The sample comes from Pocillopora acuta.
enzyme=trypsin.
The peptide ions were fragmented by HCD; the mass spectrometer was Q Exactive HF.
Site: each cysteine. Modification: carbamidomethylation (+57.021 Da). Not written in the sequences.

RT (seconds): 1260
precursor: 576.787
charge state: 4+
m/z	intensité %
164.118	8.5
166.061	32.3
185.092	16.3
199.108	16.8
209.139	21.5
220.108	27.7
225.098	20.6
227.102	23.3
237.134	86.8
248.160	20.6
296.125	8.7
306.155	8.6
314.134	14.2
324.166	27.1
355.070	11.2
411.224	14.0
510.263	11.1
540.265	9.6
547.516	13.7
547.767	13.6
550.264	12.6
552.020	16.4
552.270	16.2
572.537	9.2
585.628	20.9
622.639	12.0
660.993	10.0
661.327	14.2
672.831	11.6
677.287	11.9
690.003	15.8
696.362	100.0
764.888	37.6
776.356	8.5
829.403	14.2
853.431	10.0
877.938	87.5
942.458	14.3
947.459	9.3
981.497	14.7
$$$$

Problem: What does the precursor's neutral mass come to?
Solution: Take the m/z, subtract 1.00728, multiply what remains by 4, and you get 2303.119 Da.

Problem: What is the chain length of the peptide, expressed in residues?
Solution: The peptide is 20 residues long.

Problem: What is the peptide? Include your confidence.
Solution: {"VHSPEPEHPLRGDLAEEYTK": "99%"}

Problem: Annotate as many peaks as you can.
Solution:
185.092	internal SP
199.108	internal PE-CO
209.139	a2
225.098	internal HS
227.102	internal PE
237.134	b2
248.160	y2
296.125	internal SPE-H2O
306.155	b3-H2O
314.134	internal SPE
324.166	b3
411.224	y3
510.263	y13+++
540.265	y4
550.264	b5
552.020	y19++++
552.270	y19++++ M+1
585.628	y15+++
660.993	y17+++
661.327	y17+++ M+1
690.003	y18+++
696.362	y12++
764.888	y13++
776.356	b7
853.431	y7
877.938	y15++
942.458	y16++
947.459	b17++